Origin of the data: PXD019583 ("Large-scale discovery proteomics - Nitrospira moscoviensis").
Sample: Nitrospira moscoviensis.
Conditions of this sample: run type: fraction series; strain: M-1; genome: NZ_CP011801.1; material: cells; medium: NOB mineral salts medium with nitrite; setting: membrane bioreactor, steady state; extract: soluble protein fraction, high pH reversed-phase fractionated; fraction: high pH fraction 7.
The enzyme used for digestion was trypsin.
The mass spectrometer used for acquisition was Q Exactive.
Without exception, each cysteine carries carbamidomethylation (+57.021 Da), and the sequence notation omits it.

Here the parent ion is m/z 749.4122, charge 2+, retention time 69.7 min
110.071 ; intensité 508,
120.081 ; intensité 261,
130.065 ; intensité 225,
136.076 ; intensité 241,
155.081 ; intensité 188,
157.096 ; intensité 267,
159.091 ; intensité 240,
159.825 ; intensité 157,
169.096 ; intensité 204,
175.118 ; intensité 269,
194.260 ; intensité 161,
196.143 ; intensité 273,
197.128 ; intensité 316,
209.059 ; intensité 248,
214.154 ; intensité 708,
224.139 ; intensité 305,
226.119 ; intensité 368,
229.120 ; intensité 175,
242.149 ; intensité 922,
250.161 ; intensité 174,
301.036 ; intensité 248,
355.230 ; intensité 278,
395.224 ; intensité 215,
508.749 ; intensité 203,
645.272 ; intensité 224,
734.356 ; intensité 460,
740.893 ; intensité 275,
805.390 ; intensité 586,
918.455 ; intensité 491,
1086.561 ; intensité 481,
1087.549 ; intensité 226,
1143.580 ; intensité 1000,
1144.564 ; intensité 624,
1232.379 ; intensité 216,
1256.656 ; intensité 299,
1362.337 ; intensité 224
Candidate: QLIGPALASAACLGR
Conf.: probable
Modifications: only the fixed ones
Matched intensity: 50%
Cleavages seen: 6 of 14
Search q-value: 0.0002
From protein: Maltokinase (NITMOv2_3869, A0A0K2GH40)
Protein positions: 299-313
Taxon: Nitrospira moscoviensis
Neutral mass: 1496.810 Da
Peak assignments:
- int GP, 155.081
- int PA, 169.096
- y(1), 175.118
- a(2), 214.154
- b(2)-18, 224.139
- b(2), 242.149
- b(3), 355.230
- b(4)-17, 395.224
- y(7), 734.356
- precursor-17^2+, 740.893
- y(8), 805.390
- y(11), 1086.561
- y(12), 1143.580
- y(13), 1256.656